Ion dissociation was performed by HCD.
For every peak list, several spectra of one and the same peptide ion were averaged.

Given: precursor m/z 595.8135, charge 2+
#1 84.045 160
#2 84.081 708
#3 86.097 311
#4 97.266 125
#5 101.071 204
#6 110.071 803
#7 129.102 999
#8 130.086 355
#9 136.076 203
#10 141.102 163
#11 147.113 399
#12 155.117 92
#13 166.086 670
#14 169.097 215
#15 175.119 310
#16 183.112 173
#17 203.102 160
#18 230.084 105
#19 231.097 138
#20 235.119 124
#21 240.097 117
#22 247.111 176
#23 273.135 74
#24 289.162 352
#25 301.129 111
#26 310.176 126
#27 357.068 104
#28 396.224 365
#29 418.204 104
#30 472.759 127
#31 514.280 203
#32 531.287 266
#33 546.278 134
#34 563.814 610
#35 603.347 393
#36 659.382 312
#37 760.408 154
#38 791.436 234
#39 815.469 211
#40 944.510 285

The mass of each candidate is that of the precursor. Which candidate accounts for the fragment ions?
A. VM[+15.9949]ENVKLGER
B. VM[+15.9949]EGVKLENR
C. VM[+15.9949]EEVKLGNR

B. Tally of matched b and y ions: 6 for A, 10 for B and 7 for C.

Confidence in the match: secure, 99%
Marked peaks: E-H2O immonium 84.045, K-NH3 immonium 84.081, L/I immonium 86.097, y1 175.119, b2-CH4SO 183.112, b2 247.111, y2 289.162, y3 418.204, y8 2+ 472.759, y9-CH4SO 2+ 514.280, y4 531.287, y9 2+ 546.278, precursor-CH4SO 2+ 563.814, y5 659.382, y7 815.469, y8 944.510